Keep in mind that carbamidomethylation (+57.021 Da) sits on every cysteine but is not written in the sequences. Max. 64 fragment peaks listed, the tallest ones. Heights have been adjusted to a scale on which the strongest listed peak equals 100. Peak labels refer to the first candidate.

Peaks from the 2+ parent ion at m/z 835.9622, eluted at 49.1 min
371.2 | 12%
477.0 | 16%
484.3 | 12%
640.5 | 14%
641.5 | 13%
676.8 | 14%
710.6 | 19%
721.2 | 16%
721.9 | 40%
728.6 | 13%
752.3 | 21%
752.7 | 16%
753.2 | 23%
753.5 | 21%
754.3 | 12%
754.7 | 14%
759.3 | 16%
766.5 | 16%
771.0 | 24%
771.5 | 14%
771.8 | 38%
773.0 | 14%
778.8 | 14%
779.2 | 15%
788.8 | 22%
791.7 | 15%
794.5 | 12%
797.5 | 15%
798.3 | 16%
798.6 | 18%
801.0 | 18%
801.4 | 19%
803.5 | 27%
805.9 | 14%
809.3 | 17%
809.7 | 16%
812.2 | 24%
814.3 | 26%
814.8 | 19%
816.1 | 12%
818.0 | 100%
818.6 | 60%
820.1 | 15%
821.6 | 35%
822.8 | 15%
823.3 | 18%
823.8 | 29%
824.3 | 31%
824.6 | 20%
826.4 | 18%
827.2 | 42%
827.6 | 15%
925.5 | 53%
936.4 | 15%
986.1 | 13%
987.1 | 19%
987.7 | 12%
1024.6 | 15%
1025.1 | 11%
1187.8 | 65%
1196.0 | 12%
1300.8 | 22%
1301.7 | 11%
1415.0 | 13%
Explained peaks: 640.5 = y6, 753.5 = y7 +L, 824.3 = y8 +A, 925.5 = y9 +T, 1024.6 = y10 +V, 1187.8 = y11 +Y, 1300.8 = y12 +I, 771.8 = y14²⁺ +KL, 371.2 = b3 +EKL, 484.3 = b4 +I, 728.6 = b6-H2O, 827.2 = precursor-H2O²⁺, 1301.7 = y12+i
Likeliest peptide: EKLIYVTALYSGTGR
Probability correct: 99%
Elemental formula: C76H123N19O23
Calculated mass: 1669.9039 Da
Precursor mass error: +3.5 ppm
Share of listed intensity explained: 25%
Backbone bonds with an ion: 8 of 14
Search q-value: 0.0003
Precursor neutral mass: 1669.910 Da

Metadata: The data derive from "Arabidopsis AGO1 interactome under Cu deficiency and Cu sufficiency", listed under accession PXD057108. The sample was sourced from Arabidopsis thaliana. Experimental condition: strain: Col-0; material: seedlings; time: 12 days growth; extract: Strep-Tactin affinity purification of TST-AGO1 complexes. Digestion was done with trypsin. Acquisition details: instrument Orbitrap Fusion, fragmentation CID. Fragment masses are of low resolution, good to about 0.5 m/z.